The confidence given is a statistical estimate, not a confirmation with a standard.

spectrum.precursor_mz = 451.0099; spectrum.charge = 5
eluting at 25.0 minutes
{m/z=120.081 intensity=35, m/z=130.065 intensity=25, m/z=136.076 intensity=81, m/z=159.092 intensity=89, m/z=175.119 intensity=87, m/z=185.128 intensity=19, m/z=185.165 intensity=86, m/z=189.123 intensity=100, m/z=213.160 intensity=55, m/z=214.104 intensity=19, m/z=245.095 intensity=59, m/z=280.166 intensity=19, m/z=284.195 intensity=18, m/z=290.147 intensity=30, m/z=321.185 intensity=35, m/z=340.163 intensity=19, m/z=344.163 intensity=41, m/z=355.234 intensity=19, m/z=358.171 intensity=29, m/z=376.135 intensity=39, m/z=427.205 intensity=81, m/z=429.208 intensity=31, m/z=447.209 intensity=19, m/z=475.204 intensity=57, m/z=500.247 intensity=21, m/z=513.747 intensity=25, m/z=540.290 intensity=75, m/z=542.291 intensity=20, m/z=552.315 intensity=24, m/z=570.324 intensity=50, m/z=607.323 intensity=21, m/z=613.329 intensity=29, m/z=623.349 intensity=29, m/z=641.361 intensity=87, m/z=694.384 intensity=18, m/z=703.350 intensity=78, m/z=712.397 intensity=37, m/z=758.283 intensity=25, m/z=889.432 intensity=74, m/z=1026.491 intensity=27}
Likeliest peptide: VPM(ox)MLQDQEHHWYLHDR
Match probability: 80%
Alternative assignments: VPMM(ox)LQDQEHHWYLHDR, 20%
The peaks do not settle the modification site.
Protein: Kallistatin (SERPINA4, P29622)
Protein's organism: Homo sapiens
Measured neutral mass: 2250.013 Da
Peak identities, taking the likeliest candidate: imm Y = 136.076 | imm W = 159.092 | y_1 = 175.119 | y_3^2+ = 214.104 | internal PM(ox) = 245.095 | b_3-CH4SO = 280.166 | y_2 = 290.147 | b_3 = 344.163 | internal PM(ox)M = 376.135 | y_3 = 427.205 | a_4 = 447.209 | b_4 = 475.204 | y_7^2+ = 513.747 | y_4 = 540.290 | y_5 = 703.350 | y_6 = 889.432 | y_7 = 1026.491

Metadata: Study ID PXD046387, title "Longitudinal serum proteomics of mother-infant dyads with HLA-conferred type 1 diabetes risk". Species of origin: Homo sapiens. Cleaved with trypsin. The peptide ions were fragmented by HCD; the mass spectrometer was Q Exactive HF.